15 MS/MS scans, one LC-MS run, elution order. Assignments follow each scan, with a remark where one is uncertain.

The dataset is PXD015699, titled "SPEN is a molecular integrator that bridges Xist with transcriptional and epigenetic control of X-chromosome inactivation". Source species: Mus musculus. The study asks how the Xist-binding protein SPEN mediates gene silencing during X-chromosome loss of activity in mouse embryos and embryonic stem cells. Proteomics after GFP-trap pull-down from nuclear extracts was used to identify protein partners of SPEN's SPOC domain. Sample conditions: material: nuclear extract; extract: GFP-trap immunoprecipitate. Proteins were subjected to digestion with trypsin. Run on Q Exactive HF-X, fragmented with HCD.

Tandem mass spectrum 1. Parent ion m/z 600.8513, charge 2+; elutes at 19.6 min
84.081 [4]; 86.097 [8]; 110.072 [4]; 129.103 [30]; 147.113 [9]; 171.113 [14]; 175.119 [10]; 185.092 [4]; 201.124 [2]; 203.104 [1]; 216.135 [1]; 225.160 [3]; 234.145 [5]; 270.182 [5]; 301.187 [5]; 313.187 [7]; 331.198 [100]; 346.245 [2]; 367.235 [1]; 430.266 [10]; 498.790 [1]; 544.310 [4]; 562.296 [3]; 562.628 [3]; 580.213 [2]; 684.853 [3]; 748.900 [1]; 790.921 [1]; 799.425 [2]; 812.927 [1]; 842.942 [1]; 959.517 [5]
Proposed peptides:
1) IKDDNGLVAKK (confidence 0.90)
Precursor neutral mass: 1199.688 Da
Assigned peaks:
- y1-H2O, 129.10
- y1, 147.11
- imm. L/I, 86.10
- y9, 959.52
- y10 2+, 544.31
- imm. K-NH3, 84.08
- b2-NH3, 225.16
- y3, 346.25

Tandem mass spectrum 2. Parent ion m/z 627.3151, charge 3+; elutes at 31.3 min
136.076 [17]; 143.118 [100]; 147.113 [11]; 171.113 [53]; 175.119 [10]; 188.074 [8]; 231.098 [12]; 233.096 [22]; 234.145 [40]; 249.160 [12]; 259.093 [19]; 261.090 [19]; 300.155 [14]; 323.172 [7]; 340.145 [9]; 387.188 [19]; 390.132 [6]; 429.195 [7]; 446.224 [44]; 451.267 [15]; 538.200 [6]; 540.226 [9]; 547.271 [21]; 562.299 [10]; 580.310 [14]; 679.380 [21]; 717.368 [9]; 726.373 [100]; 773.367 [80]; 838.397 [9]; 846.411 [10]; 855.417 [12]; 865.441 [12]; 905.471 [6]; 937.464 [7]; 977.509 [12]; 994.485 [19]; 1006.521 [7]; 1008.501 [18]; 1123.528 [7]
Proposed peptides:
1) AVEEPPQKEVPETPDSK (confidence 0.99)
Precursor neutral mass: 1878.923 Da
Assigned peaks:
- a2, 143.12
- y13 2+, 726.37
- y7, 773.37
- b2, 171.11
- y4, 446.22
- y2, 234.15
- internal PPQKEV, 679.38
- y5, 547.27
- y7 2+, 387.19
- internal EE, 259.09
- b9, 1008.50
- internal PPQK, 451.27
- b3, 300.16
- internal PPQKE, 580.31
- y15 2+, 855.42
- internal ET, 231.10
- y1, 147.11
- y15-H2O 2+, 846.41
- y13-H2O 2+, 717.37
- internal PETPD, 540.23
- internal PPQ, 323.17
- b4, 429.20

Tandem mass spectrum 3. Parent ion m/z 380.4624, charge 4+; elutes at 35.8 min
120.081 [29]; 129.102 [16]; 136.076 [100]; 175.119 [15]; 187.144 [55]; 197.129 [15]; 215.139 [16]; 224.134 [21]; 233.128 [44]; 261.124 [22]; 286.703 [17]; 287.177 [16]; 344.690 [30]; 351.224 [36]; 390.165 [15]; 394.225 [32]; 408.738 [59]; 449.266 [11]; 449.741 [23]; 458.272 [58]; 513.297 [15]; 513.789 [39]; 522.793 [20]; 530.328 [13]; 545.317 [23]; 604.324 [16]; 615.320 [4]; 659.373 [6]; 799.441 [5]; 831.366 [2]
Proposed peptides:
1) LTPYEVDELRRK (confidence 0.99)
Precursor neutral mass: 1517.820 Da
Assigned peaks:
- imm. Y, 136.08
- y6 2+, 408.74
- y7 2+, 458.27
- a2, 187.14
- internal PY-CO, 233.13
- y8-H2O 2+, 513.79
- y5 2+, 351.22
- internal PY, 261.12
- y8 2+, 522.79
- y4 2+, 286.70
- y9 2+, 604.32
- y1-H2O, 129.10
- b2, 215.14
- internal PYE, 390.17
- b2-H2O, 197.13
- y7-H2O 2+, 449.27
- y6-NH3, 799.44

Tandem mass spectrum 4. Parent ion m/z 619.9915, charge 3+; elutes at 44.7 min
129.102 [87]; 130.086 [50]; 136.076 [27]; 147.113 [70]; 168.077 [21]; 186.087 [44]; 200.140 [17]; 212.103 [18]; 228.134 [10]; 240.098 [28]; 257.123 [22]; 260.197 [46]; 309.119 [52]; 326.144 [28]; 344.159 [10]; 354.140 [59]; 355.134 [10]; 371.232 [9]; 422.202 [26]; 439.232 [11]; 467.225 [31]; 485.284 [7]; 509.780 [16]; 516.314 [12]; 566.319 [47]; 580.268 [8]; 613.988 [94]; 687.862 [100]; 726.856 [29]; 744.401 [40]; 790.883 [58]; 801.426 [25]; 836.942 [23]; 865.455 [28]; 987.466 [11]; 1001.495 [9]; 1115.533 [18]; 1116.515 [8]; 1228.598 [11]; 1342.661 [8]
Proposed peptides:
1) QGANINEIRQMSGAQIK (confidence 0.99)
Precursor neutral mass: 1856.953 Da
Assigned peaks:
- y12 2+, 687.86
- prec-H2O 3+, 613.99
- y1-H2O, 129.10
- y1, 147.11
- b4-NH3, 354.14
- b15-H2O 2+, 790.88
- y1-NH3, 130.09
- y10 2+, 566.32
- y2, 260.20
- b2, 186.09
- y13 2+, 744.40
- b5-NH3, 467.23
- b14-H2O 2+, 726.86
- b3-NH3, 240.10
- y16 2+, 865.46
- y14 2+, 801.43
- y15 2+, 836.94
- b3, 257.12
- b2-H2O, 168.08
- internal NI-CO, 200.14
- y9 2+, 509.78
- y5, 516.31
- internal SGAQ, 344.16
- internal NI, 228.13
- y3-NH3, 371.23
- b12, 1342.66

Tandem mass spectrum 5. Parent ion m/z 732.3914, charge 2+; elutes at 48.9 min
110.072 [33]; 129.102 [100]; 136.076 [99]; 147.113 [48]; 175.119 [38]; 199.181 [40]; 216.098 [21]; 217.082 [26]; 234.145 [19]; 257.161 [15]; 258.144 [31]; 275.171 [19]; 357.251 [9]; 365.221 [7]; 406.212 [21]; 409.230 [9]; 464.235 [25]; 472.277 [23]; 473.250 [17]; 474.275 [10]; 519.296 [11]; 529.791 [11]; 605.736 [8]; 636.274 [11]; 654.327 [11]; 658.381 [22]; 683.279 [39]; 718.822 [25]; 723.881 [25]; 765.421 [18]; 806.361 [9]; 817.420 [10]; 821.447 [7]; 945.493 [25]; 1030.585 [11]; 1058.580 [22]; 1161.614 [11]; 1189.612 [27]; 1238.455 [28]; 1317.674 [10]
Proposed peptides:
1) NGRQFLTQLMQK (confidence 0.90)
Precursor neutral mass: 1462.768 Da
Assigned peaks:
- y1-H2O, 129.10
- y1, 147.11
- y2-NH3, 258.14
- b10, 1189.61
- prec-NH3 2+, 723.88
- b8, 945.49
- b9, 1058.58
- y3, 406.21
- y2, 275.17
- b8 2+, 473.25
- y2-H2O, 257.16
- y4, 519.30
- b9 2+, 529.79
- a10, 1161.61
- a9, 1030.59
- b11, 1317.67

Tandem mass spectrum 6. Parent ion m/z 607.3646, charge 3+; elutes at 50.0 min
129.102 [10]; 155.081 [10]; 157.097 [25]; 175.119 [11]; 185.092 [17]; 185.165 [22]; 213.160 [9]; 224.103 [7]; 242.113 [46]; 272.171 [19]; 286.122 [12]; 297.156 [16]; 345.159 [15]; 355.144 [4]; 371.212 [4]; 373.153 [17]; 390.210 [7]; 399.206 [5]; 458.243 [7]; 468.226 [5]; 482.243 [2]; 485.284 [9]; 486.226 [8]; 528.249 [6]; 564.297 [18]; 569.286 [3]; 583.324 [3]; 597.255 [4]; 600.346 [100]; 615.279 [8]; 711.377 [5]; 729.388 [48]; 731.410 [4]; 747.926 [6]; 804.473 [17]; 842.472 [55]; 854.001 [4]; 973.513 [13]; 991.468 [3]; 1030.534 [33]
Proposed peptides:
1) LVIDVIRYEPPHIKK (confidence 0.60)
2) none of these (confidence 0.40)
Precursor neutral mass: 1819.072 Da
Assigned peaks:
- a2, 185.17
- y13 2+, 804.47
- y1-H2O, 129.10
- b2, 213.16
- y12 2+, 747.93
- y14 2+, 854.00

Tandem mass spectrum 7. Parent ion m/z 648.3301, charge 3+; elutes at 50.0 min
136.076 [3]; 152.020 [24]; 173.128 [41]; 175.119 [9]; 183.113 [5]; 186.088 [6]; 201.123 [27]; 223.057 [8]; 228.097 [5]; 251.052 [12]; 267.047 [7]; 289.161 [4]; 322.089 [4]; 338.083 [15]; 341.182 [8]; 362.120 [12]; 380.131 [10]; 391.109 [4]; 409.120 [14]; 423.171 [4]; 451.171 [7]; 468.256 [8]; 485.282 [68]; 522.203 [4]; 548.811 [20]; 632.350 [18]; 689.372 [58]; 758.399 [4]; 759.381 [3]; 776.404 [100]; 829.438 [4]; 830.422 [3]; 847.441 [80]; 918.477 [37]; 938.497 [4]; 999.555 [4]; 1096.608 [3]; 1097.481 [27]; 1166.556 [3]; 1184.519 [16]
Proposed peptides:
1) SLANVEYDIYKPTSTNK (confidence 0.60)
2) none of these (confidence 0.40)
Precursor neutral mass: 1941.968 Da
Assigned peaks:
- a2, 173.13
- b2, 201.12
- b2-H2O, 183.11
- y8, 938.50
- y7-NH3, 758.40
- imm. Y, 136.08
- b7-H2O, 759.38

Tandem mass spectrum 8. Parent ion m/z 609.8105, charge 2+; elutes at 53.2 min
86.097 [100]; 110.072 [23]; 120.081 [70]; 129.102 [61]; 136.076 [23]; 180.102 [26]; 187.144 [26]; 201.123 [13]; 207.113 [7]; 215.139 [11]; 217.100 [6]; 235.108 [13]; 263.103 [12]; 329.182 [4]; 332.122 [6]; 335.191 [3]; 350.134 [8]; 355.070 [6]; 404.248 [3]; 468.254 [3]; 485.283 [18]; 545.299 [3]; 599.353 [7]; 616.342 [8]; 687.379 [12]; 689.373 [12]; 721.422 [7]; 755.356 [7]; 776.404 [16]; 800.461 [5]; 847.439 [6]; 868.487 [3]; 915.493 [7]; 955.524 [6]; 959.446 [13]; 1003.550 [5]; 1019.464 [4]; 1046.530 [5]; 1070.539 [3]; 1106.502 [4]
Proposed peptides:
1) TAMDLAAEQLR (confidence 0.99)
Precursor neutral mass: 1217.606 Da
Assigned peaks:
- imm. L/I, 86.10
- y6, 687.38
- y5, 616.34
- y8, 915.49
- y9, 1046.53
- y7, 800.46
- y6-H2O 2+, 335.19
- y4, 545.30
Likely co-fragmented peptide: FDSFLGFKEK [z=2] - b2 263.10, b3 350.13, y3 404.25, y6 721.42, y8 955.52

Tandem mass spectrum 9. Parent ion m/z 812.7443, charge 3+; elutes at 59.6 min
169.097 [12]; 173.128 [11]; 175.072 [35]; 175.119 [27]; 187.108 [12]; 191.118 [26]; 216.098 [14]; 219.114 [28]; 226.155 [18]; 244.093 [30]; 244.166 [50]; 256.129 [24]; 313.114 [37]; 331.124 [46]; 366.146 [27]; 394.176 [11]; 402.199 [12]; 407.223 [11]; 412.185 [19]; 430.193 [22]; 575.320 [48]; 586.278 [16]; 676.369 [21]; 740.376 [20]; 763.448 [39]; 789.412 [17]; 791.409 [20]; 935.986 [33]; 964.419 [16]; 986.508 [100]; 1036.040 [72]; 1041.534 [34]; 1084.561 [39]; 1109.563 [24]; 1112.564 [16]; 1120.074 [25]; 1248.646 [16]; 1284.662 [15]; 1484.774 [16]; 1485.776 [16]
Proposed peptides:
1) AFM(+15.99)VTDDDIRKQEELVQQVR (confidence 0.90)
Precursor neutral mass: 2435.211 Da
Assigned peaks:
- y16 2+, 986.51
- y17 2+, 1036.04
- y12 2+, 763.45
- y15 2+, 935.99
- b2, 219.11
- b3, 366.15
- y1, 175.12
- a2, 191.12
- y18 2+, 1109.56
- prec-CH4SO 3+, 791.41
Likely co-fragmented peptide: SSSSVSSQGSLASSVSSHVSLTAADLHTPAYPK [z=4] - b2 175.07, y2 244.17, y5 575.32, y6 676.37, y9 1041.53, y12 1284.66, y14 1484.77

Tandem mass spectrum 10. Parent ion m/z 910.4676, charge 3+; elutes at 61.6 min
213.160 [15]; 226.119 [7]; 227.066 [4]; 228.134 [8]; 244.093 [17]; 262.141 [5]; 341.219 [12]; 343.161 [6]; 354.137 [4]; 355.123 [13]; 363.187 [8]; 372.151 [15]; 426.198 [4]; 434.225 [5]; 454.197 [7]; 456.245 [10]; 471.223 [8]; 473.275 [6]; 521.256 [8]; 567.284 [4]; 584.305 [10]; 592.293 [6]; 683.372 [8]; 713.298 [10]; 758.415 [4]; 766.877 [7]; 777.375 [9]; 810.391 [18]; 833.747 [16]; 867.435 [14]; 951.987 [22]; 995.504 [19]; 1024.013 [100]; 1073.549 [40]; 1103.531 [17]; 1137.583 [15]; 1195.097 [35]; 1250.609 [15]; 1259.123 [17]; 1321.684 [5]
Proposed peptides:
1) LVQDQVGSGLLSSRWPASAGQASATDK (confidence 0.99)
Precursor neutral mass: 2728.381 Da
Assigned peaks:
- y21 2+, 1024.01
- y22 2+, 1073.55
- y24 2+, 1195.10
- y19 2+, 951.99
- y20 2+, 995.50
- y16 2+, 810.39
- internal QD, 244.09
- y25 2+, 1259.12
- y12, 1103.53
- y25-NH3 2+, 1250.61
- y23 2+, 1137.58
- internal QDQ, 372.15
- b2, 213.16
- b3, 341.22
- b5, 584.31
- b4, 456.25
- y8, 777.38
- y5, 521.26
- internal VQ, 228.13
- y3, 363.19
- b6, 683.37
- internal VQDQ, 471.22
- y15 2+, 766.88
- internal VQD, 343.16
- y6, 592.29
- y4, 434.23
- y2, 262.14
- b5-NH3, 567.28

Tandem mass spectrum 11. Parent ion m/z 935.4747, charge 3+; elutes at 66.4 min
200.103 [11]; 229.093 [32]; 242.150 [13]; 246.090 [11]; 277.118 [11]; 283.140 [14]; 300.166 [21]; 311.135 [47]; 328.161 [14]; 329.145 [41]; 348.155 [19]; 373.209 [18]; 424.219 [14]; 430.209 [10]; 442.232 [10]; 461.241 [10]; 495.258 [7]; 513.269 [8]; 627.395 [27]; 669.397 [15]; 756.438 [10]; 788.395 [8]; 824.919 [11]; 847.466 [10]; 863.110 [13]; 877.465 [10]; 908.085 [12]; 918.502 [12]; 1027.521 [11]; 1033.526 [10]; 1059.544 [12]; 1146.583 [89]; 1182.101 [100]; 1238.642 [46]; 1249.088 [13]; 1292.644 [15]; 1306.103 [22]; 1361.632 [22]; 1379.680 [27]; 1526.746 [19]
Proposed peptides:
1) EAQLASSQEIVRSYEDELEPLKNR (confidence 0.90)
Precursor neutral mass: 2803.402 Da
Assigned peaks:
- y20 2+, 1182.10
- y19 2+, 1146.58
- b3-H2O, 311.14
- y21 2+, 1238.64
- b3, 329.15
- y5, 627.40
- b4-H2O, 424.22
- internal QL, 242.15
- y17 2+, 1059.54
- internal AQ, 200.10
- y13 2+, 824.92
- y6, 756.44
- b4, 442.23
- b5, 513.27
- b5-H2O, 495.26

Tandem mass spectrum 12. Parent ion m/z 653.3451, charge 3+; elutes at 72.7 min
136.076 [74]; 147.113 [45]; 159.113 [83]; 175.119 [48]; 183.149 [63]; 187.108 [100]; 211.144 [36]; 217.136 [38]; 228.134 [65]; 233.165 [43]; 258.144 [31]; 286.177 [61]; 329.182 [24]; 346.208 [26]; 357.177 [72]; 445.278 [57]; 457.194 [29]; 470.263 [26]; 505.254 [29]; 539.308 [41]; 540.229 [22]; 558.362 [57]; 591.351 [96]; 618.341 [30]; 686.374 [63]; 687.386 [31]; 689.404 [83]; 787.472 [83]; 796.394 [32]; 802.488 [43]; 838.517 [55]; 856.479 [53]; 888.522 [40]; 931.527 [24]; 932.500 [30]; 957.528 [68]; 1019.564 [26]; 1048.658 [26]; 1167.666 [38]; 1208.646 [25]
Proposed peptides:
1) INELPTEETEIMIVQAK (confidence 0.99)
Precursor neutral mass: 1957.013 Da
Assigned peaks:
- y6, 689.40
- b3, 357.18
- b2, 228.13
- y4, 445.28
- y5, 558.36
- y1, 147.11
- y7, 802.49
- internal PTEE, 457.19
- b4, 470.26
- y3, 346.21
- a3, 329.18
- y8, 931.53

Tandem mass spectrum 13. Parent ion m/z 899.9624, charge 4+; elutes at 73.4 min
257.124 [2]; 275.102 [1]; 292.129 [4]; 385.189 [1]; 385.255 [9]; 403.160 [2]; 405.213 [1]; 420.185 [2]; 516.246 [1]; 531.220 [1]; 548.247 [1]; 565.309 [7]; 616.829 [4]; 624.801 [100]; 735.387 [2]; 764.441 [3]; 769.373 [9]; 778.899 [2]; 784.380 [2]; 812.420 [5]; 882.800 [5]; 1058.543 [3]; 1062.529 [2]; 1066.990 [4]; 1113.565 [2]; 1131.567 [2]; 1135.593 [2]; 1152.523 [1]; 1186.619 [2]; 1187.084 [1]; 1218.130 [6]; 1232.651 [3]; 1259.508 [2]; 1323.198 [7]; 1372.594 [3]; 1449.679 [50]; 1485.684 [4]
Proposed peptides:
1) YQQQYLQPLPLTHYELVTDTFGHRAPDPLR (confidence 0.60)
2) none of these (confidence 0.40)
Precursor neutral mass: 3595.820 Da
Assigned peaks:
- y3, 385.26
- y23 2+, 1323.20
- y21 2+, 1218.13
- y21 3+, 812.42
- b2, 292.13
- b3-NH3, 403.16
- b3, 420.19
- y18 2+, 1062.53
- b2-NH3, 275.10
- b4-NH3, 531.22
- b4, 548.25

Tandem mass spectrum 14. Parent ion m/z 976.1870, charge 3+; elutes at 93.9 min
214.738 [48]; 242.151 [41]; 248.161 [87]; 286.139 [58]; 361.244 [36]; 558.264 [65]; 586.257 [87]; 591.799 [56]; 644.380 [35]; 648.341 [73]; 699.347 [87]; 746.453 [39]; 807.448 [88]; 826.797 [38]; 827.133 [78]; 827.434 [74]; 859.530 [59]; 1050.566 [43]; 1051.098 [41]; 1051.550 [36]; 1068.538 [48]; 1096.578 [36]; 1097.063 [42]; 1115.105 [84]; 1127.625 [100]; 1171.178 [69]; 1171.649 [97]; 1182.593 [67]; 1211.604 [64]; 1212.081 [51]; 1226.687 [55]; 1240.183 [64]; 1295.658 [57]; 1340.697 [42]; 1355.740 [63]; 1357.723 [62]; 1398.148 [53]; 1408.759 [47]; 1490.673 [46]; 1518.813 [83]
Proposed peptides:
1) VDAYHLQLQNLLYEVMHLQKEITK (confidence 0.99)
Precursor neutral mass: 2925.539 Da
Assigned peaks:
- y9, 1127.63
- y13-H2O 2+, 807.45
- b5, 586.26
- y2, 248.16
- b6, 699.35
- y12, 1518.81
- b11 2+, 648.34
- b10, 1182.59
- a5, 558.26
- y11, 1355.74
- y7, 859.53
- b3, 286.14
- b11, 1295.66
- b10 2+, 591.80
- y10, 1226.69
- b9, 1068.54
- b12, 1408.76
- y17 2+, 1050.57
- internal LQ, 242.15
- y3, 361.24

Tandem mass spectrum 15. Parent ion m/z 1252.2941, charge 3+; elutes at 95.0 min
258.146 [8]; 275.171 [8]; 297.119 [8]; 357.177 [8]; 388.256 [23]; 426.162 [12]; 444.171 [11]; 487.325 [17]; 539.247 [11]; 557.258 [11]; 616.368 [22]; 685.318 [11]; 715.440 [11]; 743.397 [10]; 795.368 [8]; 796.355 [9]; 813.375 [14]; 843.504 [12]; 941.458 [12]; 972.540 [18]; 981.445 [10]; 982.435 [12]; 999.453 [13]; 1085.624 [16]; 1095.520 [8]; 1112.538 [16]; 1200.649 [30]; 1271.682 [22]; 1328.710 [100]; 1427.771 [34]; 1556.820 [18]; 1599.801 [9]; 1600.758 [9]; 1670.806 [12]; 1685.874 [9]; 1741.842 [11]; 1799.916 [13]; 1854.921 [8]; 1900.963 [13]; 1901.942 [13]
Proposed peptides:
1) EANELQQWITEKEAALTNEEVGADLEQVEVLQK (confidence 0.99)
Precursor neutral mass: 3753.860 Da
Assigned peaks:
- y12, 1328.71
- y13, 1427.77
- y10, 1200.65
- y3, 388.26
- y11, 1271.68
- y5, 616.37
- y14, 1556.82
- y8, 972.54
- y4, 487.33
- y9, 1085.62
- b9, 1112.54
- b7, 813.38
- y17, 1900.96
- y16, 1799.92
- b8, 999.45
- y7, 843.50
- b4-H2O, 426.16
- b8-NH3, 982.44
- b14, 1670.81
- b4, 444.17
- b5, 557.26
- b6, 685.32
- y6, 715.44
- b15, 1741.84
- b5-H2O, 539.25
- b8-H2O, 981.45
- y28 2+, 1599.80
- y15, 1685.87
- b7-NH3, 796.36
- y2, 275.17
- b9-NH3, 1095.52
- b7-H2O, 795.37
- internal NEL, 357.18
- y2-NH3, 258.15
- b3-H2O, 297.12
- b16, 1854.92